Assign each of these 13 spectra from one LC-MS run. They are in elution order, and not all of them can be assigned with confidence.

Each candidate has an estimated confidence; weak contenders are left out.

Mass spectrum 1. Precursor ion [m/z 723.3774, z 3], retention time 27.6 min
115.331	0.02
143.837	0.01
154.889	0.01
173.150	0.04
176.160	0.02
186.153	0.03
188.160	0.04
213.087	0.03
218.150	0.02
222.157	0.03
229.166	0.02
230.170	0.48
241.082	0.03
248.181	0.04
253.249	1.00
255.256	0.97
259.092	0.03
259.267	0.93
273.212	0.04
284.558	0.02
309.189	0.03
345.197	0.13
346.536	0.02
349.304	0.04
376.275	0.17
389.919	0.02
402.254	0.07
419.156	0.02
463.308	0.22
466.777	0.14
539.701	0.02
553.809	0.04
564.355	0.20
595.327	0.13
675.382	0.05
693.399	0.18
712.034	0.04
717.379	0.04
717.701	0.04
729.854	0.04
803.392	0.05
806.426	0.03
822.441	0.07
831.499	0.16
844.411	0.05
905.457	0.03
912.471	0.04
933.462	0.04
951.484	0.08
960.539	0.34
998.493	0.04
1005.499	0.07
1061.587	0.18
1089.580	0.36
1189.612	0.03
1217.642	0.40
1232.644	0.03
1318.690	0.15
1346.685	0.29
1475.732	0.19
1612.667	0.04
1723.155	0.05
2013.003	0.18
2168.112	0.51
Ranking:
#1 [+229.1629]-DK[+229.1629]EEEQEEETSK[+229.1629] 0.99
Assignments: 2168.112 (precursor); 230.170 (cleaved tag); 1217.642 (b6); 1089.580 (b5); 960.539 (b4); 1346.685 (b7); 463.308 (y2); 564.355 (y3); 1475.732 (b8); 693.399 (y4); 1061.587 (a5); 376.275 (y1); 831.499 (b3); 1318.690 (a7); 345.197 (b1); 951.484 (y6); 822.441 (y5); 675.382 (y4-H2O); 844.411 (b10-H2O²⁺); 912.471 (y11²⁺); 717.379 (precursor-H2O³⁺); 717.701 (precursor-NH3³⁺); 729.854 (b8-NH3²⁺)

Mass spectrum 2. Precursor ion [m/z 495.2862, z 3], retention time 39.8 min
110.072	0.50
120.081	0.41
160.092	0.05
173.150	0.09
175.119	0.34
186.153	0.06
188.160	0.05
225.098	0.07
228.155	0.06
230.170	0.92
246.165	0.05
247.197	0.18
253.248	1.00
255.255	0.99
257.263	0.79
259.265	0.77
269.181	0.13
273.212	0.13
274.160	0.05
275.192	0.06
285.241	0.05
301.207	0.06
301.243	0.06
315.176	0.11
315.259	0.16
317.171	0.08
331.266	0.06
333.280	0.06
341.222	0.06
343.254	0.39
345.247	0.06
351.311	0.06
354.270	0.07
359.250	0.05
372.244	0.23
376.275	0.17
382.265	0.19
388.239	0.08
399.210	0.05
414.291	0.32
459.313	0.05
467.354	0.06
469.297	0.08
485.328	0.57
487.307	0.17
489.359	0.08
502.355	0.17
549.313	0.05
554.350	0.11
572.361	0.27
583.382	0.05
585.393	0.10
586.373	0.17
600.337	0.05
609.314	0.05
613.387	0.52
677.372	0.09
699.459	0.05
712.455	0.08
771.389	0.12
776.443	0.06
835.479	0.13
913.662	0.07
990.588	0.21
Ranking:
#1 [+229.1629]-LAAQVFQPSHR picked at isotope +1 0.99
Assignments: 230.170 (cleaved tag); 485.328 (b3); 613.387 (b4); 110.072 (imm H); 120.081 (imm F); 343.254 (b1); 175.119 (y1); 414.291 (b2); 315.259 (a1); 771.389 (y6); 585.393 (a4); 712.455 (b5); 399.210 (y3)

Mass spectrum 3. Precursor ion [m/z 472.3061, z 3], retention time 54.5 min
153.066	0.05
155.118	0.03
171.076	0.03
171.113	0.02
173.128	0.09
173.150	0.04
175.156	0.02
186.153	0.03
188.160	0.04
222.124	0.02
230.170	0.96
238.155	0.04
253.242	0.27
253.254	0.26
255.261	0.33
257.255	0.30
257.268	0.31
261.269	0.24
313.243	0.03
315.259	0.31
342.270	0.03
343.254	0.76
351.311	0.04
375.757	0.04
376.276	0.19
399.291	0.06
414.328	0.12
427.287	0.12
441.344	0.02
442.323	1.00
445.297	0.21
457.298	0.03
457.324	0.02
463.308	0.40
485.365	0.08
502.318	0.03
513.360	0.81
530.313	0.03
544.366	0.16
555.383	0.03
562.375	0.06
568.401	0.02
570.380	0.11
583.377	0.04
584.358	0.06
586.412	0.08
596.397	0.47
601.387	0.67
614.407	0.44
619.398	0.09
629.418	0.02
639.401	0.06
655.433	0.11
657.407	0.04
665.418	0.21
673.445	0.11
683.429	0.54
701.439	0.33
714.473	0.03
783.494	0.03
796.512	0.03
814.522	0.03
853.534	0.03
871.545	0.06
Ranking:
#1 [+229.1629]-IVATSLGVS[-18.0106]K[+229.1629] 0.85
Assignments: 442.323 (b2); 230.170 (cleaved tag); 513.360 (b3); 343.254 (b1); 601.387 (y4); 683.429 (b5-H2O); 596.397 (b4-H2O); 614.407 (b4); 701.439 (b5); 315.259 (a1); 445.297 (y2); 376.276 (y1); 544.366 (y3); 414.328 (a2); 427.287 (y2-H2O); 673.445 (a5); 586.412 (a4); 485.365 (a3); 584.358 (y4-NH3); 871.545 (b7); 583.377 (y4-H2O); 783.494 (y6-H2O); 814.522 (b6); 714.473 (y5); 853.534 (b7-H2O); 796.512 (b6-H2O); 171.113 (VA internal)

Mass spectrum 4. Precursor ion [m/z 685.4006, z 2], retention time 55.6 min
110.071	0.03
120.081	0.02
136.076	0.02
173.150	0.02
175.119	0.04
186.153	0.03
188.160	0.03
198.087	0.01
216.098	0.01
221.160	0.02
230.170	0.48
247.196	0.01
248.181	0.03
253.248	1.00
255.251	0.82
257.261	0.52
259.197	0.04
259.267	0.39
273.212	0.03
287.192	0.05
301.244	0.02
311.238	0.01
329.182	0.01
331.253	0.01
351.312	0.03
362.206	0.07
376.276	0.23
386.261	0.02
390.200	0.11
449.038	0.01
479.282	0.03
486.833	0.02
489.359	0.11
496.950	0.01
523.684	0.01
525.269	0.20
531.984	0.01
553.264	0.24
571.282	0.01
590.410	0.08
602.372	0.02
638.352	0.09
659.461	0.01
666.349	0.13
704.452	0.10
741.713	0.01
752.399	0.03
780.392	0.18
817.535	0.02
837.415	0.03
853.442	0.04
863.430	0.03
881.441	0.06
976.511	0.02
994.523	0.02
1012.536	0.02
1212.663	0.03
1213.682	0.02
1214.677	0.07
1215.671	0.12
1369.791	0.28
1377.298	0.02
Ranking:
#1 [+229.1629]-GCYINTLK[+229.1629] 0.90
Assignments: 230.170 (cleaved tag); 1369.791 (precursor); 553.264 (b3); 376.276 (y1); 525.269 (a3); 780.392 (b5); 666.349 (b4); 489.359 (y2); 390.200 (b2); 704.452 (y4); 638.352 (a4); 590.410 (y3); 362.206 (a2); 881.441 (b6); 287.192 (b1); 259.197 (a1); 853.442 (a6); 752.399 (a5); 863.430 (b6-H2O); 817.535 (y5); 994.523 (b7); 976.511 (b7-H2O); 136.076 (imm Y); 329.182 (INT internal)

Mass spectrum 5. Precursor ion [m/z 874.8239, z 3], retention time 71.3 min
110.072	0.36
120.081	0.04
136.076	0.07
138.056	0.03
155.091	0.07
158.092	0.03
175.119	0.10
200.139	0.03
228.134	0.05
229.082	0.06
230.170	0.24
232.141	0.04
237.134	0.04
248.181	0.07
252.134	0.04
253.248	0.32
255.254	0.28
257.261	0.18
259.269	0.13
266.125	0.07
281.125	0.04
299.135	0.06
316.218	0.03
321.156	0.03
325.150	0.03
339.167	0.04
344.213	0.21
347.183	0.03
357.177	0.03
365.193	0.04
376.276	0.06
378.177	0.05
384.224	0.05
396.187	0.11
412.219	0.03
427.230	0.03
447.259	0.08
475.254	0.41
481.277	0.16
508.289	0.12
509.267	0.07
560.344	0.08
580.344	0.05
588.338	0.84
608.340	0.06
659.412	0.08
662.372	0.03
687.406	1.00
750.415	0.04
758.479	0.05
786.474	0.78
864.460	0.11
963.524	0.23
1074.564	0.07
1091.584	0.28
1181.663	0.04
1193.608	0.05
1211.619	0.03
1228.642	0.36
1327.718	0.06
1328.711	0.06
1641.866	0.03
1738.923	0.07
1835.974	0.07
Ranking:
#1 [+229.1629]-NMLVVPPGSGIVHQVNLEYLGR picked at isotope +1 0.99
Assignments: 687.406 (b4); 588.338 (b3); 786.474 (b5); 475.254 (b2); 1228.642 (y10); 110.072 (imm H); 1091.584 (y9); 230.170 (cleaved tag); 963.524 (y8); 344.213 (b1); 508.289 (y4); 396.187 (PPGSG internal); 864.460 (y7); 175.119 (y1); 447.259 (a2); 560.344 (a3); 659.412 (a4); 1738.923 (y16); 266.125 (HQ internal); 136.076 (imm Y); 1074.564 (y9-NH3); 1835.974 (y17); 299.135 (PGSG internal); 1328.711 (y11 isotope); 1327.718 (y11); 758.479 (a5); 228.134 (QV internal); 365.193 (VHQ internal); 1181.663 (b10); 232.141 (y2); 750.415 (y6); 252.134 (PPG internal); 237.134 (VH internal); 339.167 (PPGS internal); 158.092 (y1-NH3); 412.219 (PGSGI internal); 1641.866 (y15); 316.218 (a1); 200.139 (QV-CO internal); 1211.619 (y10-NH3); 357.177 (NLE internal)

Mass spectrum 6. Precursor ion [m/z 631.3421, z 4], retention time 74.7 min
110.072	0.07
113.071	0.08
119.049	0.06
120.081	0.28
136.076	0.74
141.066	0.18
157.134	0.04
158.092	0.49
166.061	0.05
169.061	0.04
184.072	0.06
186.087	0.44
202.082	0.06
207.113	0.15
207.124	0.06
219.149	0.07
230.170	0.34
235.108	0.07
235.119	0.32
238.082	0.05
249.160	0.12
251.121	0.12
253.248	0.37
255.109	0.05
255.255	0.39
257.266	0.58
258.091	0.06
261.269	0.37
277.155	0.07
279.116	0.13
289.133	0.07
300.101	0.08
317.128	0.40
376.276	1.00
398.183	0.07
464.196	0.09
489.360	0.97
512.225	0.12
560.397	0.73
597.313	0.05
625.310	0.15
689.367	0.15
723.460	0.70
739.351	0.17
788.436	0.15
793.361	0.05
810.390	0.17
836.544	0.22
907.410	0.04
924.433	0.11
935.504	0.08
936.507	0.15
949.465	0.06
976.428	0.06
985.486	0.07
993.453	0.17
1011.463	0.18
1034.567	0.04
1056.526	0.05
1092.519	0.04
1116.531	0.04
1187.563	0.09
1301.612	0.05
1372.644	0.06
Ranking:
#1 NAMFVPHYNLNANSIIYALK[+229.1629] 0.99
Assignments: 376.276 (y1); 489.360 (y2); 136.076 (imm Y); 560.397 (y3); 723.460 (y4); 158.092 (a2); 186.087 (b2); 317.128 (b3); 230.170 (cleaved tag); 235.119 (PH internal); 120.081 (imm F); 836.544 (y5); 739.351 (PHYNLN internal); 625.310 (PHYNL internal); 207.113 (YA-CO internal); 279.116 (MF internal); 251.121 (MF-CO internal); 512.225 (PHYN internal); 249.160 (IY-CO internal); 464.196 (b4); 1187.563 (b10); 300.101 (b3-NH3); 110.072 (imm H); 235.108 (YA internal); 289.133 (a3); 277.155 (IY internal); 398.183 (PHY internal); 207.124 (PH-CO internal); 184.072 (NS-H2O internal); 202.082 (NS internal); 1372.644 (b12); 1301.612 (b11); 169.061 (b2-NH3)

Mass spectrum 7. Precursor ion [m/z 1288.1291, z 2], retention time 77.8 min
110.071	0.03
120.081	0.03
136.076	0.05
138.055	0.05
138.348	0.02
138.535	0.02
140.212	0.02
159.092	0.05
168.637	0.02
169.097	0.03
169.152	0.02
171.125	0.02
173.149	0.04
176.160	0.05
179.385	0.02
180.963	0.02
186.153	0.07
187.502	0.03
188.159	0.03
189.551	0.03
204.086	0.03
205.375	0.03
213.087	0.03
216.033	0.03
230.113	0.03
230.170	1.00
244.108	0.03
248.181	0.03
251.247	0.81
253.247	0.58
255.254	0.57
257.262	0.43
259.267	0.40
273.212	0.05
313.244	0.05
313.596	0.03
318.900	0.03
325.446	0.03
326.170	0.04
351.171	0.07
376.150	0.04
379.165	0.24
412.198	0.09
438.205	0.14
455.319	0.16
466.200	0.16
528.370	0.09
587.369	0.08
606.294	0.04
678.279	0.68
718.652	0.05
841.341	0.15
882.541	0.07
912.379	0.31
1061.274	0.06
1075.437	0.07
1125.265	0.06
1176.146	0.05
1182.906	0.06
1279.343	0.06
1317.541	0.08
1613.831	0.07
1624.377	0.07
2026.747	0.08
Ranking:
#1 [+229.1629]-C[+45.9877]SPDYAYGAGGFPAWGIK[+229.1629]PN 0.90
Assignments: 230.170 (cleaved tag); 678.279 (b4); 912.379 (b6); 379.165 (b1); 466.200 (b2); 841.341 (b5); 438.205 (a2); 412.198 (PAWG internal); 528.370 (GIK[+229.1629] internal); 587.369 (y3); 1317.541 (b11); 882.541 (PAWGIK[+229.1629] internal); 351.171 (a1); 1075.437 (b7); 159.092 (imm W); 136.076 (imm Y); 376.150 (PDY internal); 120.081 (imm F); 230.113 (y2); 213.087 (y2-NH3)

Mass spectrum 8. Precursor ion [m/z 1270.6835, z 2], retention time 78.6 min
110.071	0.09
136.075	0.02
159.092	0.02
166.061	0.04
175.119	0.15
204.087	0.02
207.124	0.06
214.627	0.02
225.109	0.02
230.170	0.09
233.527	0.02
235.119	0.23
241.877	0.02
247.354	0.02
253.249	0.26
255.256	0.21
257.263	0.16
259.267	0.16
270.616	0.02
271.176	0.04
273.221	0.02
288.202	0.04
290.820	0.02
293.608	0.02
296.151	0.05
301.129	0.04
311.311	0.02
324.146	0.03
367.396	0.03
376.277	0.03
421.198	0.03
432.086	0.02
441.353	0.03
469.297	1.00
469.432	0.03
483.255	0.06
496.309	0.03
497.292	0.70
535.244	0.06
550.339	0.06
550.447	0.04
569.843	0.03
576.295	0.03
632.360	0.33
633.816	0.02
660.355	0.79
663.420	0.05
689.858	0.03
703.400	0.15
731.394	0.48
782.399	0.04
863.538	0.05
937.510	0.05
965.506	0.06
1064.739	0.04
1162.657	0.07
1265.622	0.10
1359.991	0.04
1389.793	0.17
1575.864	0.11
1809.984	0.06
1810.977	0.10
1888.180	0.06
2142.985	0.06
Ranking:
#1 [+229.1629]-N[-17.0265]GIYAPHWNINANSLLYVIR 0.70
Assignments: 469.297 (a3); 660.355 (b4); 497.292 (b3); 731.394 (b5); 632.360 (a4); 235.119 (PH internal); 1389.793 (y12); 175.119 (y1); 703.400 (a5); 1575.864 (y13); 1265.622 (b9); 1810.977 (y15 isotope); 110.071 (imm H); 230.170 (cleaved tag); 1162.657 (y10); 965.506 (b7); 535.244 (PHWN internal); 550.339 (y4); 1809.984 (y15); 207.124 (PH-CO internal); 296.151 (HW-CO internal); 663.420 (y5); 863.538 (y7); 937.510 (a7); 271.176 (y2-NH3); 301.129 (WN internal); 782.399 (b12²⁺); 288.202 (y2); 689.858 (b10²⁺); 421.198 (PHW internal); 324.146 (HW internal); 159.092 (imm W); 136.075 (imm Y)

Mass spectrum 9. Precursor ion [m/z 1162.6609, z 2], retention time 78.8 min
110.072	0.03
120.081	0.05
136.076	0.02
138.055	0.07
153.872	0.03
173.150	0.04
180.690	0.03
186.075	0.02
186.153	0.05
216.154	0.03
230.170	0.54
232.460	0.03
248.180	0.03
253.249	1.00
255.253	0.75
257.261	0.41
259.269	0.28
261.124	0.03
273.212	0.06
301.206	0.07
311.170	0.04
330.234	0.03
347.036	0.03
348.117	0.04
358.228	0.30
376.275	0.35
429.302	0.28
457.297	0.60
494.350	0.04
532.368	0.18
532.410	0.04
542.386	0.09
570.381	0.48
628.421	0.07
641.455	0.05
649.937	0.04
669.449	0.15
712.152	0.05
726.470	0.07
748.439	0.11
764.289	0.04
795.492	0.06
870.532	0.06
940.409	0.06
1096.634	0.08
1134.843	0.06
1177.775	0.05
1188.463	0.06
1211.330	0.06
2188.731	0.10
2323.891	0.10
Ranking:
#1 [+229.1629]-AGVLVGSGMGGLTVFSEGVK[+229.1629] picked at isotope +1 0.99
Assignments: 457.297 (b3); 230.170 (cleaved tag); 570.381 (b4); 376.275 (y1); 358.228 (b2); 429.302 (a3); 532.368 (y3); 669.449 (b5); 748.439 (y5); 542.386 (a4); 301.206 (b1); 726.470 (b6); 273.212 (a1); 795.492 (b7-H2O); 120.081 (imm F); 641.455 (a5); 330.234 (a2)

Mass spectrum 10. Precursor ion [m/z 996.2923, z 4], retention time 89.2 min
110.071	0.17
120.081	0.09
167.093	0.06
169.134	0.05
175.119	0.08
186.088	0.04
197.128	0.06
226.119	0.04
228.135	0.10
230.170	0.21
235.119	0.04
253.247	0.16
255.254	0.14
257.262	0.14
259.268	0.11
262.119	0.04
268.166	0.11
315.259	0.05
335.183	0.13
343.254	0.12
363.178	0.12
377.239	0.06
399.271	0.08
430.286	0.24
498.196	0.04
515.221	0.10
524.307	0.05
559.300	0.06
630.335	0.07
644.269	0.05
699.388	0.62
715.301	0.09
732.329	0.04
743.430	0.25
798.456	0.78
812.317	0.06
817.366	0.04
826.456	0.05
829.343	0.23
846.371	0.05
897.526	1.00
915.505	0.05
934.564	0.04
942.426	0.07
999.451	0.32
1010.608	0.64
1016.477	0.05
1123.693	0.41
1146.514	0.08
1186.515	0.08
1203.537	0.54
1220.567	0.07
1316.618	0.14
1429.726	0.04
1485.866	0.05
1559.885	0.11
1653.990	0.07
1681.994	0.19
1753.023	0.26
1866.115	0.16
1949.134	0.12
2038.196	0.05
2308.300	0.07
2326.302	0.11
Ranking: unknown

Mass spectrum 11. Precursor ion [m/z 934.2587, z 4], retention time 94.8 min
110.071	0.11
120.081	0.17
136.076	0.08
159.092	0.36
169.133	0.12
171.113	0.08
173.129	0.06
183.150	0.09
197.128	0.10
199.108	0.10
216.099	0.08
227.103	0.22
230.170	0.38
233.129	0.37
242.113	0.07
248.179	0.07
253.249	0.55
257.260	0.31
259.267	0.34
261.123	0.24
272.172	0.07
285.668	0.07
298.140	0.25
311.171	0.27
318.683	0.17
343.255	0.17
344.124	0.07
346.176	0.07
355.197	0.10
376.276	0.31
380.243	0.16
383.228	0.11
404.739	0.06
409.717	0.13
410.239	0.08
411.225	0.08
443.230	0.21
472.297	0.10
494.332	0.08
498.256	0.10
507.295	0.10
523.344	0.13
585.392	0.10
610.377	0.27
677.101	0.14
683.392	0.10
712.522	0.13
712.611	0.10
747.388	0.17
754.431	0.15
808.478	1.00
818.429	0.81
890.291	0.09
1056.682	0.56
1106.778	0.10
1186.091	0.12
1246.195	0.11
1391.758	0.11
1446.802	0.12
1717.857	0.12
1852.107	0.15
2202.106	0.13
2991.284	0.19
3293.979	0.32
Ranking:
#1 [+229.1629]-LEM[+15.9949]QAPYISIWPEALSIQAQPVNVPTSFK[+229.1629] picked at isotope +2 0.45
#2 [+229.1629]-LEM[+15.9949]QAPYISIWPEALSIQAQPVN[+0.9840]VPTSFK[+229.1629] picked at isotope +1 0.25
#3 [+229.1629]-LEM[+15.9949]QAPYISIWPEALSIQAQ[+0.9840]PVNVPTSFK[+229.1629] picked at isotope +1 0.05
#4 [+229.1629]-LEM[+15.9949]QAPYISIWPEALSIQ[+0.9840]AQPVNVPTSFK[+229.1629] picked at isotope +1 0.05
The 1 Da shift has two readings: isotope or deamidation.
Assignments under the best match: 808.478 (y5); 818.429 (b5); 230.170 (cleaved tag); 159.092 (imm W); 376.276 (y1); 610.377 (y3); 311.171 (PVN internal); 298.140 (PEA internal); 343.255 (b1); 747.388 (b4); 120.081 (imm F); 754.431 (b5-CH4SO); 523.344 (y2); 1391.758 (b10); 472.297 (b2); 683.392 (b4-CH4SO); 498.256 (PEALS internal); 507.295 (PVNVP internal); 411.225 (PEAL internal); 410.239 (PVNV internal); 136.076 (imm Y); 404.739 (y5²⁺)

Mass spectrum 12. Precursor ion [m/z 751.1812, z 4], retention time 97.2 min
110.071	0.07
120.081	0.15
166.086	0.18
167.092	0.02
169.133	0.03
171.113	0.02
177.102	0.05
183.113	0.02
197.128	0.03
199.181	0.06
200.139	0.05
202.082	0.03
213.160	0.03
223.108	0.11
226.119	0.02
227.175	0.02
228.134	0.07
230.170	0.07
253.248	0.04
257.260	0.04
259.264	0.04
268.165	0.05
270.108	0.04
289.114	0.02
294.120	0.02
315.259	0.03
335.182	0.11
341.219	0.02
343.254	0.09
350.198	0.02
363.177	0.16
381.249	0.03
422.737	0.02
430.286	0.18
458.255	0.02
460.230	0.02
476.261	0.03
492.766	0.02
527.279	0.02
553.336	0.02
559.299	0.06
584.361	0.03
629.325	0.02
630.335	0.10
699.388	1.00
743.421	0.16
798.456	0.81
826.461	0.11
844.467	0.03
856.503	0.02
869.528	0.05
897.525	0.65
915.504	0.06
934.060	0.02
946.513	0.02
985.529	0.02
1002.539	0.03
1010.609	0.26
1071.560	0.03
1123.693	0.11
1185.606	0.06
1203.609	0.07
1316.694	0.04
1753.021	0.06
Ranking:
#1 [+229.1629]-LSPGDVVIIPAGHPVAITASSNLNLLGF 0.90
Assignments: 699.388 (b5); 798.456 (b6); 897.525 (b7); 1010.609 (b8); 430.286 (b2); 166.086 (y1); 363.177 (PAGH internal); 120.081 (imm F); 1123.693 (b9); 223.108 (y2); 343.254 (b1); 228.134 (NL internal); 230.170 (cleaved tag); 110.071 (imm H); 559.299 (PAGHPV internal); 199.181 (II-CO internal); 1753.021 (b16); 200.139 (NL-CO internal); 268.165 (PVA internal); 869.528 (a7); 270.108 (PGD internal); 202.082 (SN internal); 315.259 (a1); 213.160 (VI internal); 197.128 (PV internal); 381.249 (PVAI internal); 584.361 (b4); 169.133 (PV-CO internal); 227.175 (II internal); 226.119 (PAG internal); 171.113 (VA internal); 289.114 (SSN internal); 341.219 (LNL internal); 460.230 (PAGHP internal); 553.336 (PVAITA internal)

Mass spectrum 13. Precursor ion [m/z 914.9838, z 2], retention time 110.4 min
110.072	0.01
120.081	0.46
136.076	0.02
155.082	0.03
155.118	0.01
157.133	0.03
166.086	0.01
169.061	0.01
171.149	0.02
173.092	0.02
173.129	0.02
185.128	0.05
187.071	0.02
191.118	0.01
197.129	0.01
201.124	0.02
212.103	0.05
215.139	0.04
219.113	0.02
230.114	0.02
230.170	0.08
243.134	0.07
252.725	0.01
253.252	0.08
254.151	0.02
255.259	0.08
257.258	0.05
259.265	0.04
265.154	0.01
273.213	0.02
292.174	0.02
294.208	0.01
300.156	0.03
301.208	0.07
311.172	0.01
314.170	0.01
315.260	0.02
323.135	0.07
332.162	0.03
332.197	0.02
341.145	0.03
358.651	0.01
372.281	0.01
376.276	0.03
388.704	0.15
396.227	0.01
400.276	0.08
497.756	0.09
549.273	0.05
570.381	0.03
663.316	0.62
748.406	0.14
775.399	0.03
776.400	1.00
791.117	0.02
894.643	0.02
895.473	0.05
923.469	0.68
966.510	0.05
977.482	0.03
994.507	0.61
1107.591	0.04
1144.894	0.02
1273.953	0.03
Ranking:
#1 [+229.1629]-AVC[+45.9877]NLFALEGATVVF 0.90
Assignments: 776.400 (b5); 923.469 (b6); 663.316 (b4); 994.507 (b7); 120.081 (imm F); 748.406 (a5); 400.276 (b2); 230.170 (cleaved tag); 301.208 (b1); 243.134 (LE internal); 966.510 (a7); 212.103 (GAT-H2O internal); 549.273 (b3); 895.473 (a6); 185.128 (AL internal); 1107.591 (b8); 215.139 (LE-CO internal); 157.133 (AL-CO internal); 300.156 (LEG internal); 155.082 (AT-H2O internal); 977.482 (b7-NH3); 273.213 (a1); 201.124 (TV internal); 230.114 (GAT internal); 219.113 (FA internal); 187.071 (EG internal); 332.197 (LFA internal); 173.129 (TV-CO internal); 173.092 (AT internal); 314.170 (ALE internal); 372.281 (a2); 169.061 (EG-H2O internal); 265.154 (y2); 166.086 (y1); 191.118 (FA-CO internal)

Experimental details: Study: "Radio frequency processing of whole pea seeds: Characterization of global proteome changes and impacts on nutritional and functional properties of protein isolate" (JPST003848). The biological material was derived from Lathyrus oleraceus subsp. oleraceus. Yellow pea seeds were treated with radio frequency processing and the protein isolate was analysed by TMT-labelled global proteomics. Runs are fractions of two TMT plexes; the mixed conditions are labelled within each run. Recorded for this sample: material: seed protein isolate. Proteins were proteolysed with trypsin. The spectra were recorded on Q Exactive.